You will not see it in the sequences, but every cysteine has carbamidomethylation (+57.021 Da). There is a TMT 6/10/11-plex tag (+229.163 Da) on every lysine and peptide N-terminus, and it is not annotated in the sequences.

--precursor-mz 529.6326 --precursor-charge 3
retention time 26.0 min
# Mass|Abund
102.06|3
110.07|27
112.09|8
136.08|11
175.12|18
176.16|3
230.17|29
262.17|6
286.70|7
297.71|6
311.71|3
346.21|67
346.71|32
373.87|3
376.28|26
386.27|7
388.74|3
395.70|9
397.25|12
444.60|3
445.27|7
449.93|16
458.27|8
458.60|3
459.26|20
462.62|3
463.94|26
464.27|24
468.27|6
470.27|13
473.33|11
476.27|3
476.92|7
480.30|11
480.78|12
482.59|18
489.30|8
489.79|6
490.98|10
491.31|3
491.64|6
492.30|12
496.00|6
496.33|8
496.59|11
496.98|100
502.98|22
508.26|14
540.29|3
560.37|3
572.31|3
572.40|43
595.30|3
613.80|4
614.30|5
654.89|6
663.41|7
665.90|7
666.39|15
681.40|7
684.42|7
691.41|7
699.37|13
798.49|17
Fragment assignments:
m/z 376.28: y1+ +K
m/z 572.40: y3+ +PV
m/z 286.70: y3++
m/z 798.49: y5+ +PE
m/z 386.27: b1+ +R
m/z 262.17: b2++ +H
m/z 311.71: b3++ +V
m/z 684.42: y4-NH3+
m/z 691.41: b4-H3PO4+
m/z 346.21: b4-H3PO4++
m/z 459.26: b6-H3PO4++
m/z 496.98: p-H3PO4+++
m/z 102.06: imm(E)
m/z 110.07: imm(H)
m/z 112.09: imm(R-NH3)
m/z 230.17: tag ion
ID: RHVS[Phospho]PEPVK, probability 99%
Modifications: phosphorylation on S4
Theoretical neutral mass: 1585.8747 Da
Precursor mass error: +0.8 ppm
Bond coverage: 6 of 8
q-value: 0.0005
Organism: Mus musculus
Neutral mass: 1585.876 Da
Stretches of unproven order: P5-E6, P7-V8

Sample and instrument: The biological source of the sample is Mus musculus. The study maps protein phosphorylation in mouse liver at day 5 after partial hepatectomy, the termination phase of liver regeneration. It compares this with control liver. Samples were TMT-labelled and pooled, fractionated by high-pH reverse-phase chromatography, and phosphopeptides were enriched before LC-MS/MS. Proteins were cut into peptides with trypsin. The instrument in this experiment was Q Exactive Plus; ions were fragmented by HCD.